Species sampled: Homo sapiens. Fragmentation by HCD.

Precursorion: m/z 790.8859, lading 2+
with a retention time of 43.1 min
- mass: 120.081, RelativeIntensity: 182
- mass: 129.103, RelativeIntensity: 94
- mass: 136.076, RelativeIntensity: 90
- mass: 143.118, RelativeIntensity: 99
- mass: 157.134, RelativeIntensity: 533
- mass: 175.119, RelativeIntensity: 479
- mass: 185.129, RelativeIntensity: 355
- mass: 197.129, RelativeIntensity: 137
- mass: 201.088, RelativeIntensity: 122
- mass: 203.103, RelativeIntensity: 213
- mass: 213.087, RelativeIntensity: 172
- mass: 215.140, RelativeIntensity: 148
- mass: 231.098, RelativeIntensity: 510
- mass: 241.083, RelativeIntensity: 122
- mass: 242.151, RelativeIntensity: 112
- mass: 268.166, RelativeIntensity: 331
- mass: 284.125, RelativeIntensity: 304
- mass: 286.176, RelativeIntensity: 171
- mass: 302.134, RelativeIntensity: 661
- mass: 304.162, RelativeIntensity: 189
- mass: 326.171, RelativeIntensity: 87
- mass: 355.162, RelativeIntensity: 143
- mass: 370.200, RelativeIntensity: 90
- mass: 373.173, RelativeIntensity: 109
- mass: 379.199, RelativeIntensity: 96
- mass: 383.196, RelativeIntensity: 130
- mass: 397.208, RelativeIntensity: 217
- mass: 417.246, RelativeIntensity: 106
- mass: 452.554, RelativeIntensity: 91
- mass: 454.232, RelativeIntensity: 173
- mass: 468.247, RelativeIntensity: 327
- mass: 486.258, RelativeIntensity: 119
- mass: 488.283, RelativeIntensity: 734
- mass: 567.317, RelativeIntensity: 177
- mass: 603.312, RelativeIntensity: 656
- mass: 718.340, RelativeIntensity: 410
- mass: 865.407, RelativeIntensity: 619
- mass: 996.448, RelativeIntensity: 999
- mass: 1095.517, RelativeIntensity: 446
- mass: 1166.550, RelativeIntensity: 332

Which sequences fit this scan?
ALTEAVMFDDAIER - 0.99

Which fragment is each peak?
mz,ion
175.119,y1
304.162,y2
417.246,y3
488.283,y4
603.312,y5
718.340,y6
865.407,y7
996.448,y8
1095.517,y9
1166.550,y10
185.129,b2
286.176,b3
486.258,b5
268.166,b3-H2O
397.208,b4-H2O
468.247,b5-H2O
567.317,b6-H2O
157.134,a2
197.129,internal-LT-H2O
201.088,internal-EA
203.103,internal-TE-CO
213.087,internal-TE-H2O
215.140,internal-LT
231.098,internal-TE
284.125,internal-TEA-H2O
302.134,internal-TEA
120.081,imm(F)

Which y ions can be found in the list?
y1, y2, y3, y4, y5, y6, y7, y8, y9 and y10.

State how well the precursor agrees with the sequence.
Theoretical m/z = 790.8849, thus error = +1.3 ppm.